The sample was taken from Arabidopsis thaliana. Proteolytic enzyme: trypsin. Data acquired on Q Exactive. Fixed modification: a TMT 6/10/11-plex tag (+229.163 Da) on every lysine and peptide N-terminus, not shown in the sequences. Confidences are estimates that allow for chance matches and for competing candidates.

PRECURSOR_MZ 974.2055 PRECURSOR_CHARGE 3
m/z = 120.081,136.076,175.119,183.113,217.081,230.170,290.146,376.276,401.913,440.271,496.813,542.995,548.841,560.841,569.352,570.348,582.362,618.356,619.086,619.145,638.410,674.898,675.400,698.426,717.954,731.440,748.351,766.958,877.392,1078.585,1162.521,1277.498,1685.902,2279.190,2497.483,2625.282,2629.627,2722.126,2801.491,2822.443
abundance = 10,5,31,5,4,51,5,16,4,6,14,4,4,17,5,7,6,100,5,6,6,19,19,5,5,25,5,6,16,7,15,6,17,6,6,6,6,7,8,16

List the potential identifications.
YKELQDIIAILGLDELSEEDR (0.99)

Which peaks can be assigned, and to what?
136.076 [imm(Y)]; 175.119 [y1]; 217.081 [int SE]; 230.170 [whole tag]; 290.146 [y2]; 440.271 [b3^2]; 496.813 [b4^2]; 560.841 [b5^2]; 618.356 [b6^2]; 674.898 [b7^2]; 675.400 [b7^2 13C]; 731.440 [b8^2]; 748.351 [y6]; 766.958 [b9^2]; 877.392 [y7]; 1162.521 [y10]; 1685.902 [y15]

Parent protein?
ATP synthase subunit beta, chloroplastic (atpB, P19366), residues 398 to 418.

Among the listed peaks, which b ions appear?
b3, b4, b5, b6, b7, b8 and b9.